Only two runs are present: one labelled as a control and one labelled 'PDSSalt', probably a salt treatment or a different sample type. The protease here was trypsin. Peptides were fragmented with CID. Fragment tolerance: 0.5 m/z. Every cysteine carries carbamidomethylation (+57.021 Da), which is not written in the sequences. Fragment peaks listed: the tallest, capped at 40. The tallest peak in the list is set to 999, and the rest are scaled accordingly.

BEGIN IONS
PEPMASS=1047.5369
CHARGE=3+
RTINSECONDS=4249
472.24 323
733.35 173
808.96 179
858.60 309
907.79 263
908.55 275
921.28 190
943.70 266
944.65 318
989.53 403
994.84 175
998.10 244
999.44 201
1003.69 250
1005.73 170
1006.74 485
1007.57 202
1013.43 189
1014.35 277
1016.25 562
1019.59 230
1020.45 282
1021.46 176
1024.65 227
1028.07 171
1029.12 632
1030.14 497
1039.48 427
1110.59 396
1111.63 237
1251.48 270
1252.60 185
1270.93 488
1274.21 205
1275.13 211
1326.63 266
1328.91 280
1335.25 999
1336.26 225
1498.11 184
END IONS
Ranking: {"AEAHAVVQEPEVQDIVVSEAPEVLEPEVK": "fairly confident"}
Mods: none
Calculated monoisotopic mass: 3139.5925 Da
Mass error: -1.2 ppm
Share of listed intensity explained: 41%
Backbone bonds with an ion: 8 of 28
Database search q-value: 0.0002
Measured neutral mass: 3139.589 Da
Identified fragments: 472.24 is y4+; 1039.48 is y9+; 1110.59 is y10+; 1326.63 is y12+; 808.96 is b15++; 858.60 is b16++; 907.79 is b17++; 1016.25 is b19++; 1270.93 is b24++; 1335.25 is b25++; 1498.11 is b28++; 1014.35 is b10-H2O+; 1111.63 is y10+ M+1